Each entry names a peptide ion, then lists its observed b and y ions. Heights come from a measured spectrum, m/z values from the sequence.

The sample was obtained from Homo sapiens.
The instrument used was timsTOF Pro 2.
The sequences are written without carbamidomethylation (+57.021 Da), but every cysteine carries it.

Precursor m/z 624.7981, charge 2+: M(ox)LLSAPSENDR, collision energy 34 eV
261.127 46 b2
374.211 45 b3
461.243 35 b4
717.316 45 y6
788.353 100 y7
875.385 64 y8
988.469 89 y9
1101.553 33 y10

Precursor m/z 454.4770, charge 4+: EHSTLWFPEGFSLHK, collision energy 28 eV
267.109 89 b2
284.172 95 y2
354.141 69 b3
397.256 100 y3
457.740 53 y8²⁺
484.288 45 y4
568.273 69 b5
688.378 65 y6
754.352 41 b6
817.420 71 y7
914.473 40 y8

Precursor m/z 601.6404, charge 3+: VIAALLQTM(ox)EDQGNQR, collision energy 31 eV
355.234 50 b4
417.220 100 y3
468.318 49 b5
474.242 56 y4
602.300 42 y5
611.759 32 y10²⁺
668.302 25 y11²⁺
709.461 77 b7
717.327 66 y6
795.881 61 y14²⁺
846.370 20 y7
1094.453 47 y9

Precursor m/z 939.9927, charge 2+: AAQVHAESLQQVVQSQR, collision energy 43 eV
370.208 49 b4
507.267 66 b5
518.268 63 y4
578.305 54 b6
617.337 100 y5
707.347 46 b7
716.405 31 y6
794.379 48 b8
972.522 26 y8
1163.580 56 b11
1172.638 40 y10
1301.681 43 y11
1372.718 42 y12